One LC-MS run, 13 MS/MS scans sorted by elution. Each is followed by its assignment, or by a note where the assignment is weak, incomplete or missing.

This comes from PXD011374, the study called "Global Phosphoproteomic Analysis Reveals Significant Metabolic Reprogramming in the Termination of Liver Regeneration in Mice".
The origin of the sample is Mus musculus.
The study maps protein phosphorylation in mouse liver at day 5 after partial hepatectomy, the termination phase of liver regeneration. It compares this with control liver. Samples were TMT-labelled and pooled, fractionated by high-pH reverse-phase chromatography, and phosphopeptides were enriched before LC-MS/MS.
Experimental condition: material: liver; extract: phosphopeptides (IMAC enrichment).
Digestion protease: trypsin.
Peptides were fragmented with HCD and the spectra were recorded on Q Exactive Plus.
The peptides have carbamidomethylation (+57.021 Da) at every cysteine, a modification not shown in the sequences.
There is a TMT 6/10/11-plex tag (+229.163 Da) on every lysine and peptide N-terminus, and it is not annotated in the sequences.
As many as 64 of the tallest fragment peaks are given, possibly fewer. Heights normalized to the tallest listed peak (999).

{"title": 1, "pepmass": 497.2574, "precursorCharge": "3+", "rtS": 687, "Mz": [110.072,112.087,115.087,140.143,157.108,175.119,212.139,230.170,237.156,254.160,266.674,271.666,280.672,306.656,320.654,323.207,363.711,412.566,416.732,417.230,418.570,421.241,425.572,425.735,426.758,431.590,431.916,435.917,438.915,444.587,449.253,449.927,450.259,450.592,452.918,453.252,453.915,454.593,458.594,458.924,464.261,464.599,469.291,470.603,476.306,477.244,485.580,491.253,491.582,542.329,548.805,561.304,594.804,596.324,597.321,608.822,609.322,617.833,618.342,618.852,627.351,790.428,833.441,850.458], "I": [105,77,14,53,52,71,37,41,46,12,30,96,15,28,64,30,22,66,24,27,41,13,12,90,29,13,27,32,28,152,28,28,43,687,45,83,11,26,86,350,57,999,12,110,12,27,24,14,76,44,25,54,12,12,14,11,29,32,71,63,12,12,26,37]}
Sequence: SRS[Phospho]PSHTRPR
Match confidence: favoured, 80%
Other contenders: S[Phospho]RSPSHTRPR (outside chance, 5%)
Annotation, taking the likeliest candidate: {"464.599": "p-H3PO4(3+)", "110.072": "imm. H", "271.666": "b3-H3PO4(2+)", "425.735": "y7(2+)", "112.087": "imm. R-NH3", "491.582": "p-NH3(3+)", "175.119": "y1", "320.654": "b3(2+)", "157.108": "y1-H2O", "237.156": "b2(2+)", "542.329": "b3-H3PO4", "230.170": "cleaved tag", "850.458": "y7", "833.441": "y7-NH3", "416.732": "y7-H2O(2+)", "363.711": "b5-H3PO4(2+)", "491.253": "p-H2O(3+)", "254.160": "y2-H2O"}

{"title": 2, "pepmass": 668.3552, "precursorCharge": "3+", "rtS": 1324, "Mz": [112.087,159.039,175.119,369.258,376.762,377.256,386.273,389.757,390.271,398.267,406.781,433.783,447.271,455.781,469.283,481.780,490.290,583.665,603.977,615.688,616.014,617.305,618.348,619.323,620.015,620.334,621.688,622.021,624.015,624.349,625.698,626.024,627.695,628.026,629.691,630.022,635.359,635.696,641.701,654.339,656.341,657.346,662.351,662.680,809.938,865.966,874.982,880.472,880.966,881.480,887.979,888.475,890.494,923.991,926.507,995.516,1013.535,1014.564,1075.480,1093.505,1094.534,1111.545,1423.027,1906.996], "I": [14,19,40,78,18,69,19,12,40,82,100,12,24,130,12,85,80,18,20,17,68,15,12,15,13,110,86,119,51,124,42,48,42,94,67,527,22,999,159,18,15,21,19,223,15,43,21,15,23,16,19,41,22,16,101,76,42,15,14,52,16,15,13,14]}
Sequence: RRPRDS[Phospho]PVLSNSGPR
Match confidence: probable, 90%
Explained intensity: 41%
Annotation: {"635.696": "p-H3PO4(3+)", "662.680": "p-NH3(3+)", "455.781": "b5(2+)", "926.507": "y9", "398.267": "b4(2+)", "490.290": "b6-H3PO4(2+)", "1093.505": "y10", "175.119": "y1", "447.271": "b5-NH3(2+)", "386.273": "b1", "662.351": "p-H2O(3+)", "617.305": "y6", "112.087": "imm. R-NH3", "389.757": "b4-NH3(2+)"}

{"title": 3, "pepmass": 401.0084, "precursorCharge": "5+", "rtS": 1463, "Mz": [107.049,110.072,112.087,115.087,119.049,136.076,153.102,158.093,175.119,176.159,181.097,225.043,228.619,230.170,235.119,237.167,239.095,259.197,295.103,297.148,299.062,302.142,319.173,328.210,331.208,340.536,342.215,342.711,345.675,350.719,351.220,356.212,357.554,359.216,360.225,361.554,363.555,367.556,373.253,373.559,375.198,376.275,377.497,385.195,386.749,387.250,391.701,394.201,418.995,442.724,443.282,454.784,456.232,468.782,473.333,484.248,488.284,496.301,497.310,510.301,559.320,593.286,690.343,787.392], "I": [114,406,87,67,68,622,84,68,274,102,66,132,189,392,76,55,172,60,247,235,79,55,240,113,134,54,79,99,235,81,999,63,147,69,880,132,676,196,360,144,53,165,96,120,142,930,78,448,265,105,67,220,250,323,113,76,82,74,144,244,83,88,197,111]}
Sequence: EGKYT[Phospho]PPPHHSGR
Match confidence: secure, 98%
Explained intensity: 46%
Annotation: {"387.250": "b3(2+)", "136.076": "imm. Y", "394.201": "y7(2+)", "110.072": "imm. H", "230.170": "cleaved tag", "468.782": "b4(2+)", "175.119": "y1", "456.232": "y4", "510.301": "b5-H3PO4(2+)", "319.173": "y3", "297.148": "y5(2+)", "345.675": "y6(2+)", "690.343": "y6", "228.619": "y4(2+)", "385.195": "y7-H2O(2+)", "787.392": "y7", "442.724": "y8(2+)", "593.286": "y5", "112.087": "imm. R-NH3", "484.248": "y9-H3PO4(2+)", "235.119": "internal PH", "359.216": "b1", "158.093": "y1-NH3", "302.142": "y3-NH3"}

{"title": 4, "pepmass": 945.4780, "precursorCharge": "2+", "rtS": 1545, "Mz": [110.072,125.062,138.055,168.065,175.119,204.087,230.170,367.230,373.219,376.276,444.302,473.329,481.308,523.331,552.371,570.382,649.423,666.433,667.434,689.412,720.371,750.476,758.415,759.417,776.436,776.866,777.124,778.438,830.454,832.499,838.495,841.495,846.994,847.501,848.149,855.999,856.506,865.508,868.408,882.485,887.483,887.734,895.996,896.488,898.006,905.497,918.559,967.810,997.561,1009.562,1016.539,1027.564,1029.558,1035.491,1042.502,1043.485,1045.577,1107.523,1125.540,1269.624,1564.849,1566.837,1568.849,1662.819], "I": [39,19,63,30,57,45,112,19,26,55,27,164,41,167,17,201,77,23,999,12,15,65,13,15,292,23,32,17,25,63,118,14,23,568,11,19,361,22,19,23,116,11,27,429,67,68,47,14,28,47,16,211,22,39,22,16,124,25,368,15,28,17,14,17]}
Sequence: HRPSS[Phospho]PAT[Phospho]PPPK
Match confidence: favoured, 80%
Other contenders: HRPS[Phospho]SPAT[Phospho]PPPK (outside chance, 15%)
Annotation, taking the likeliest candidate: {"667.434": "y4", "896.488": "p-H3PO4(2+)", "1125.540": "b8-H3PO4", "776.436": "b5-H3PO4", "570.382": "y3", "523.331": "b2", "473.329": "y2", "230.170": "cleaved tag", "649.423": "y4-H2O", "750.476": "y5-H3PO4", "376.276": "y1", "918.559": "y7-H3PO4", "110.072": "imm. H", "1042.502": "b7", "367.230": "b1", "552.371": "y3-H2O", "1016.539": "y7", "689.412": "b4-H2O"}

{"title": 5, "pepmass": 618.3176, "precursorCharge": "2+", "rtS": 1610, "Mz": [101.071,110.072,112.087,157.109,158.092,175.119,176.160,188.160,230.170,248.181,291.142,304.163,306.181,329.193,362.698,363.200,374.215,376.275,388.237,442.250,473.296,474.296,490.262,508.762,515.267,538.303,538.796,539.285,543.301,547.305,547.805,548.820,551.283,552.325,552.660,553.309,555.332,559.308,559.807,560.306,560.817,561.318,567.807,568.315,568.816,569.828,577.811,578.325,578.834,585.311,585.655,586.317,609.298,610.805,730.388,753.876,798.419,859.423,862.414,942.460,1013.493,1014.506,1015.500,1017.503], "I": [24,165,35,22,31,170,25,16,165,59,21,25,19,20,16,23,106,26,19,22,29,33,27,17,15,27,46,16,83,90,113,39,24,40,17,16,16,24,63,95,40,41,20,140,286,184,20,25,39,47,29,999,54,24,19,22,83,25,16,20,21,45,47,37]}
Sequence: M[Oxidation]ELQDQAR
Match confidence: probable, 90%
Explained intensity: 42%
Annotation: {"586.317": "p-CH4SO(2+)", "175.119": "y1", "230.170": "cleaved tag", "374.215": "y3", "798.419": "b5-CH4SO", "112.087": "imm. R-NH3", "158.092": "y1-NH3", "859.423": "y7", "101.071": "imm. Q", "157.109": "y1-H2O", "442.250": "b2-CH4SO", "730.388": "y6", "862.414": "b5", "555.332": "b3-CH4SO"}

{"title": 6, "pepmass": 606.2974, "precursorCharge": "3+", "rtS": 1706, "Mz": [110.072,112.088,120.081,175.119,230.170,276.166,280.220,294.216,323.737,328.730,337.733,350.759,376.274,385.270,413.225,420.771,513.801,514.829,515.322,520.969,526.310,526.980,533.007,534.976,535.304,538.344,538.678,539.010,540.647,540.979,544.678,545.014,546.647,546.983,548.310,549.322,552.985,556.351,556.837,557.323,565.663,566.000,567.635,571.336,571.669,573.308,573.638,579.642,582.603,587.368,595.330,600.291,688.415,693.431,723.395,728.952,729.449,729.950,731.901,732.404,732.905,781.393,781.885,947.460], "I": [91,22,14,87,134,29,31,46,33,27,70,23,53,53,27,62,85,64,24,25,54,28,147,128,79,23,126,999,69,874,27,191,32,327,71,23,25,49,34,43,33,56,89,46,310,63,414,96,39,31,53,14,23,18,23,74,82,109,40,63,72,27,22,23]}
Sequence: KS[Phospho]PSADS[Phospho]IHTR
Match confidence: uncertain, 50%
Other contenders: KSPS[Phospho]ADS[Phospho]IHTR (uncertain, 50%)
Annotation, taking the likeliest candidate: {"573.638": "p-H3PO4(3+)", "230.170": "cleaved tag", "110.072": "imm. H", "175.119": "y1", "513.801": "b6-H3PO4(2+)", "420.771": "b4-H3PO4(2+)", "526.310": "y4", "595.330": "y5-H3PO4", "294.216": "b1(2+)", "276.166": "y2", "413.225": "y3", "781.393": "y7-H3PO4", "328.730": "b2-H3PO4(2+)", "112.088": "imm. R-NH3", "600.291": "p-H2O(3+)"}

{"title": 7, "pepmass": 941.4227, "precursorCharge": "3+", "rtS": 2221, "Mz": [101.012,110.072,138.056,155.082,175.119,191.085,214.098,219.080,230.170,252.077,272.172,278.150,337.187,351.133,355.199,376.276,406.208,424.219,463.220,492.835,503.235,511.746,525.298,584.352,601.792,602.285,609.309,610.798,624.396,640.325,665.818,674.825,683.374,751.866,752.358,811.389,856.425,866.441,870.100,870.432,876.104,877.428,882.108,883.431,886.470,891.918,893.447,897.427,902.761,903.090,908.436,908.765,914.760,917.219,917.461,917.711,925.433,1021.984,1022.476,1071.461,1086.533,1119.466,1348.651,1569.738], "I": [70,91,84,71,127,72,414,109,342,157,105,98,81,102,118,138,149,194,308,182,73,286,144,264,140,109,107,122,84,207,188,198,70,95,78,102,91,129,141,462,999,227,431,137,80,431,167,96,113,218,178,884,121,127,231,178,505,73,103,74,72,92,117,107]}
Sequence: YSEPERPS[Phospho]SRAS[Phospho]HYSDQLAPR
Match confidence: outside chance, 20%
Other contenders: YSEPERPSS[Phospho]RAS[Phospho]HYSDQLAPR (outside chance, 15%); YSEPERPS[Phospho]S[Phospho]RASHYSDQLAPR (outside chance, 15%); YSEPERPS[Phospho]SRASHYS[Phospho]DQLAPR (outside chance, 5%)
Annotation, taking the likeliest candidate: {"908.765": "p-H3PO4(3+)", "230.170": "cleaved tag", "584.352": "y5", "175.119": "y1", "609.309": "b3", "1569.738": "b11", "272.172": "y2", "110.072": "imm. H", "1086.533": "y9"}

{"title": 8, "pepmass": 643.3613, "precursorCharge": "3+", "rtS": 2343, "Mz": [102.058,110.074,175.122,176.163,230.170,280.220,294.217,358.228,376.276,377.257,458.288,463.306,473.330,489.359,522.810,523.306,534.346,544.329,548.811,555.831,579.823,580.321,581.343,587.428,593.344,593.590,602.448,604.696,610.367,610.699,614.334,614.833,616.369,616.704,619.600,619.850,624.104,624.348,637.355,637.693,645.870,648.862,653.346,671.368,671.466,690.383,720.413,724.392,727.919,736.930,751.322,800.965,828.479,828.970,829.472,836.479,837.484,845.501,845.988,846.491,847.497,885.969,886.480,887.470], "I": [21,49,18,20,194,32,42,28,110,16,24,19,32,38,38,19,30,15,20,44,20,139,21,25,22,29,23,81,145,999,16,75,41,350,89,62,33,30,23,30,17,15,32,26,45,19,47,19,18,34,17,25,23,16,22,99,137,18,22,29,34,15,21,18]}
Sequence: QAKEEDS[Phospho]IIK
Match confidence: secure, 99%
Explained intensity: 47%
Annotation: {"610.699": "p-H3PO4(3+)", "230.170": "cleaved tag", "580.321": "b6(2+)", "376.276": "y1", "614.833": "b7-H3PO4(2+)", "671.466": "y4-H3PO4", "522.810": "b5(2+)", "489.359": "y2", "637.693": "p-H2O(3+) 13C", "358.228": "b1", "671.368": "b8-H3PO4(2+)", "458.288": "b4(2+)", "602.448": "y3", "637.355": "p-H2O(3+)", "727.919": "b9-H3PO4(2+)"}

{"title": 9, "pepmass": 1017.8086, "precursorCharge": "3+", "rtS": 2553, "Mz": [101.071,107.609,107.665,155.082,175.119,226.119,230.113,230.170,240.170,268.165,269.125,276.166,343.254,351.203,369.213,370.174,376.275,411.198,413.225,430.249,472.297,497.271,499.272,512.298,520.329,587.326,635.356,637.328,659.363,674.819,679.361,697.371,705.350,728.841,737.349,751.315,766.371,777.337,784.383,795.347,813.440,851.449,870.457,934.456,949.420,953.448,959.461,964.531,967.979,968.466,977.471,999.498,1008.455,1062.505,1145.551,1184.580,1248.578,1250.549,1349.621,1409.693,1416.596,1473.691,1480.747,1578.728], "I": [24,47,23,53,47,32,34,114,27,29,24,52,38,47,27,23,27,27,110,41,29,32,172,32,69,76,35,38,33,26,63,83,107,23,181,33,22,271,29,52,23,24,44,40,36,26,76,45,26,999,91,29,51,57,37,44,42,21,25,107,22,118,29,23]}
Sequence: AES[Phospho]PTPGLTQGTEPGAGQEGAM[Oxidation]FVHTR
Match confidence: secure, 99%
Explained intensity: 51%
Annotation: {"777.337": "b5-H2O", "737.349": "y14(2+)", "499.272": "b3-H3PO4", "1473.691": "y14", "230.170": "cleaved tag", "413.225": "y3", "705.350": "y14-CH4SO(2+)", "1409.693": "y14-CH4SO", "697.371": "b5-H3PO4", "1062.505": "b8", "795.347": "b5", "276.166": "y2", "175.119": "y1", "964.531": "b8-H3PO4", "870.457": "y8-CH4SO", "1184.580": "y11-CH4SO", "1248.578": "y11", "430.249": "b2", "934.456": "y8", "1145.551": "b9-H2O", "949.420": "b7", "659.363": "y5", "512.298": "y4", "497.271": "internal PGLTQ", "226.119": "internal PGA", "1480.747": "b13-H3PO4", "999.498": "y9-CH4SO", "268.165": "internal PGL", "369.213": "internal TPGL", "411.198": "internal PGAGQ", "851.449": "b7-H3PO4", "101.071": "imm. Q", "728.841": "y14-NH3(2+)", "813.440": "y7-CH4SO", "1578.728": "b13"}

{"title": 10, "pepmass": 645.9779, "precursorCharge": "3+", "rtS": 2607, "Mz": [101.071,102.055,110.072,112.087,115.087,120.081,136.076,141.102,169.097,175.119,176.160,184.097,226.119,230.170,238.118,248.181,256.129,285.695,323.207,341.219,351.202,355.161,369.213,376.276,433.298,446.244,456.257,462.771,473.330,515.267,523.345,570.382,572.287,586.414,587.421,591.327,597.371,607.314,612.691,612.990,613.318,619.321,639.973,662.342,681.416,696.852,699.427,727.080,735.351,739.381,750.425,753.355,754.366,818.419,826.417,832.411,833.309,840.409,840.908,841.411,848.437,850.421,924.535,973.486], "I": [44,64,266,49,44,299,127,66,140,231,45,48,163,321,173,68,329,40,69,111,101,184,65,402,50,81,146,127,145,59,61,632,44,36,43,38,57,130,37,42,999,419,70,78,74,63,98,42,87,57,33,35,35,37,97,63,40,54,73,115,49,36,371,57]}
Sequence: TDS[Phospho]GYLFSGSRPPSR
Match confidence: secure, 99%
Explained intensity: 36%
Annotation: {"613.318": "p-H3PO4(3+)", "230.170": "cleaved tag", "120.081": "imm. F", "175.119": "y1", "456.257": "y4", "136.076": "imm. Y", "826.417": "y8-NH3", "735.351": "b5-H3PO4", "446.244": "b2", "662.342": "y12(2+)", "639.973": "p-H2O(3+)", "696.852": "y13-H3PO4(2+)", "832.411": "b14-H3PO4(2+)", "515.267": "b3-H3PO4", "973.486": "y9-NH3", "739.381": "y7-NH3", "848.437": "b6-H3PO4", "112.087": "imm. R-NH3", "572.287": "b4-H3PO4", "754.366": "y14-H3PO4(2+)"}

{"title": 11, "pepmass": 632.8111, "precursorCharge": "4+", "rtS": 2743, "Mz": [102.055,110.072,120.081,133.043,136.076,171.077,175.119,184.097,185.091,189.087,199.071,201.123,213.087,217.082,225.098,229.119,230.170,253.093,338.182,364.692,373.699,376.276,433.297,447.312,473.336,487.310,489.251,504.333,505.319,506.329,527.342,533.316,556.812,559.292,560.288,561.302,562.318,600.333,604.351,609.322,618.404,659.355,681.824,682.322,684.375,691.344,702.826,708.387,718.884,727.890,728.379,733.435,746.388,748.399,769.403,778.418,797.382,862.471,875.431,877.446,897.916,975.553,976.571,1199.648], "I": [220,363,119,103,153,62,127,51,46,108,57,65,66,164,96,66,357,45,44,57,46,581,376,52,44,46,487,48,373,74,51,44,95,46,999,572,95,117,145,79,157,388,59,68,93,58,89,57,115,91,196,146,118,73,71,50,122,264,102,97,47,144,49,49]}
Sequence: GSDAVSETSS[Phospho]VSHIEDLEK
Match confidence: favoured, 70%
Other contenders: GSDAVSETS[Phospho]SVSHIEDLEK (outside chance, 20%)
Annotation, taking the likeliest candidate: {"560.288": "b4", "376.276": "y1", "489.251": "b3", "659.355": "b5", "505.319": "y2", "110.072": "imm. H", "230.170": "cleaved tag", "862.471": "y5", "102.055": "imm. E", "728.379": "b6-H2O", "217.082": "internal SE", "618.404": "y3", "733.435": "y4", "975.553": "y6", "746.388": "b6", "600.333": "y8(2+)", "189.087": "internal TS", "875.431": "b7", "225.098": "internal SH", "556.812": "y7(2+)", "684.375": "y10-H3PO4(2+)", "727.890": "y11-H3PO4(2+)", "229.119": "internal DL", "201.123": "internal DL-CO", "171.077": "internal TS-H2O", "199.071": "internal SE-H2O", "778.418": "y12-H3PO4(2+)", "1199.648": "y8", "487.310": "y2-H2O", "338.182": "internal SHI"}

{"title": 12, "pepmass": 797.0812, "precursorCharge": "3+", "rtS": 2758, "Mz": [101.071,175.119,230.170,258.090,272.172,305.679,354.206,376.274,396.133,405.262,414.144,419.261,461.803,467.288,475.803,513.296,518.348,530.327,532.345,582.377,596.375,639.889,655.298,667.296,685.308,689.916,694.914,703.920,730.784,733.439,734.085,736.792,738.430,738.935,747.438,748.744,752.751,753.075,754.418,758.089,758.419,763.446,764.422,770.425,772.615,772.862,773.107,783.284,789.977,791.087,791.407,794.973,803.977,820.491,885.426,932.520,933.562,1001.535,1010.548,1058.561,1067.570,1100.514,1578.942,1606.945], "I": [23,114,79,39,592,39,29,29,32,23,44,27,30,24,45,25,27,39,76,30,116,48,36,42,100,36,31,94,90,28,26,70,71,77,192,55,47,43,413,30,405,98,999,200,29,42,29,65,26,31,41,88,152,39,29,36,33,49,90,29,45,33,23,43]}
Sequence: GSRPPLILQSQSLPCSS[Phospho]PR
Match confidence: probable, 95%
Explained intensity: 62%
Annotation: {"764.422": "p-H3PO4(3+)", "272.172": "y2", "747.438": "b12(2+)", "803.977": "b13(2+)", "596.375": "b9(2+)", "175.119": "y1", "685.308": "y6-H3PO4", "703.920": "b11(2+)", "1010.548": "b17-H3PO4(2+)", "794.973": "b13-H2O(2+)", "230.170": "cleaved tag", "738.935": "b12-H2O(2+) 13C", "532.345": "b8(2+)", "738.430": "b12-H2O(2+)", "783.284": "y6", "639.889": "b10(2+)", "475.803": "b7(2+)", "1606.945": "b13", "791.407": "p-NH3(3+)", "530.327": "b3", "258.090": "internal PC", "820.491": "b6-NH3", "305.679": "b4-NH3(2+)", "932.520": "b15(2+)", "1100.514": "y10-H3PO4", "694.914": "b11-H2O(2+)", "885.426": "y8-H3PO4", "354.206": "b5-NH3(2+)", "419.261": "b6(2+)", "513.296": "b3-NH3", "467.288": "b7-NH3(2+)", "101.071": "imm. Q"}

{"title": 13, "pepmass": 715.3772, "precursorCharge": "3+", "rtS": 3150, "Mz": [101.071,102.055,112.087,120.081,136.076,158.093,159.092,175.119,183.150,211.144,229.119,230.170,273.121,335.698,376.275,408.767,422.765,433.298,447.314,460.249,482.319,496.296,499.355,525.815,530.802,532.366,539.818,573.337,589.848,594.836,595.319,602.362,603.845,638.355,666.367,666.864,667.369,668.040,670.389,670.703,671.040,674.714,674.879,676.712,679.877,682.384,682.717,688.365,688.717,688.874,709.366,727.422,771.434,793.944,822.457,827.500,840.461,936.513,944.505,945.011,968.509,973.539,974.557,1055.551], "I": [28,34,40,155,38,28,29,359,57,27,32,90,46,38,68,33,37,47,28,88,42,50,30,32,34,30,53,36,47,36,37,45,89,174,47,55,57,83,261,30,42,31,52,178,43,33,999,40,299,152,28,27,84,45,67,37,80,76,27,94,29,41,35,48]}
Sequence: LRPFTFSQS[Phospho]TPIGLDR
Match confidence: secure, 98%
Explained intensity: 67%
Annotation: {"682.717": "p-H3PO4(3+)", "175.119": "y1", "670.389": "y6", "638.355": "b9-H3PO4(2+)", "120.081": "imm. F", "688.874": "b10-H3PO4(2+)", "230.170": "cleaved tag", "603.845": "b8(2+)", "460.249": "y4", "771.434": "y7", "840.461": "y8-H3PO4", "936.513": "b15-H3PO4(2+)", "822.457": "b13-H3PO4(2+)", "183.150": "internal PI-CO", "539.818": "b7(2+)", "496.296": "b6(2+)", "1055.551": "y10-H3PO4", "273.121": "y2-NH3", "793.944": "b12-H3PO4(2+)", "112.087": "imm. R-NH3", "335.698": "y6(2+)", "827.500": "b5-NH3", "422.765": "b5(2+)", "594.836": "b8-H2O(2+)", "573.337": "y5", "974.557": "b6-NH3", "229.119": "internal LD", "499.355": "b2", "968.509": "y9-H3PO4", "101.071": "imm. Q", "158.093": "y1-NH3", "709.366": "p-H2O(3+)", "211.144": "internal PI"}